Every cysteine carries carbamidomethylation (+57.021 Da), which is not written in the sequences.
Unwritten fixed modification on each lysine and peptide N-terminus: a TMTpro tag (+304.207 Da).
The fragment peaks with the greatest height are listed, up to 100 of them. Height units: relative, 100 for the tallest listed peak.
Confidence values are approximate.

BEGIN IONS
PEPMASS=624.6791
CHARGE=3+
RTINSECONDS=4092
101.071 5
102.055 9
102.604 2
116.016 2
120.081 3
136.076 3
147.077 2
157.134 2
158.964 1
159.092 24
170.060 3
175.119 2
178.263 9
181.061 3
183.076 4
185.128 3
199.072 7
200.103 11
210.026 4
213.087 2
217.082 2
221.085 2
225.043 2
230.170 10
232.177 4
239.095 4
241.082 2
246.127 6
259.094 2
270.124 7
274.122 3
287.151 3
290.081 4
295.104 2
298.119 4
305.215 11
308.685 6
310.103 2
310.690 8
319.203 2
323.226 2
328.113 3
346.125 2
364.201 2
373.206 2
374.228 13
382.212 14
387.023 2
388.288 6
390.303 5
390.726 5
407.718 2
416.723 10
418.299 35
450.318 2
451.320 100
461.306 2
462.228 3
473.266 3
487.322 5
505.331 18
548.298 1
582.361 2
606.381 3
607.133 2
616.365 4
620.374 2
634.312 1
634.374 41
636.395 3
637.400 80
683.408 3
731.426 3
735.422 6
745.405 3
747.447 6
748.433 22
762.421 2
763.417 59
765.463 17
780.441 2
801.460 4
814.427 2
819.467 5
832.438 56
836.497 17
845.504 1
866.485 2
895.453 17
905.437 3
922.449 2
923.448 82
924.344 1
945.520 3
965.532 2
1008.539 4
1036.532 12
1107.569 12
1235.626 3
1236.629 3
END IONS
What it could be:
  ISEECIAQWK, secure
Elemental formula: C71[13C]14H136N16[15N]4O24S | Theoretical neutral mass: 1871.0108 Da | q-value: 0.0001 | Source protein: Tyrosine--tRNA ligase, cytoplasmic (Yars1, Q91WQ3) | Position in protein: 497-506 | Species: Mus musculus | Precursor neutral mass: 1871.015 Da | Order taken from the database: none
Peak assignments:
101.071	imm. Q
102.055	imm. E
157.134	internal IA-CO
159.092	imm. W
185.128	internal IA
199.072	internal SE-H2O
200.103	internal AQ
217.082	internal SE
241.082	internal EE-H2O
246.127	internal CI-CO
259.094	internal EE
274.122	internal CI
290.081	internal EC
305.215	intact tag
310.690	y2-NH3++
319.203	y2++
328.113	internal SEE-H2O
346.125	internal SEE
390.303	a1
418.299	b1
451.320	y1
487.322	b2-H2O
505.331	b2
606.381	a3
616.365	b3-H2O
620.374	y2-NH3
634.374	b3
637.400	y2
735.422	a4
745.405	b4-H2O
747.447	y3-H2O
748.433	y3-NH3
763.417	b4
765.463	y3
819.467	y4-NH3
836.497	y4
895.453	a5
905.437	b5-H2O
923.448	b5
1008.539	a6
1036.532	b6
1107.569	b7
1235.626	b8
1236.629	b8 isotope

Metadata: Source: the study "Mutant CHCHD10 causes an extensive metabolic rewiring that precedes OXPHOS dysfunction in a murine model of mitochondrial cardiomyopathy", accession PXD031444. The sample was obtained from Mus musculus. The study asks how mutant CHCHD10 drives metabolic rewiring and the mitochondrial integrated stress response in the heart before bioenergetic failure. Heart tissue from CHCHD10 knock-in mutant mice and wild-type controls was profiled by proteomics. Recorded for this sample: material: heart. Proteins were proteolysed with trypsin. Spectra from Orbitrap Fusion Lumos, fragmentation method HCD.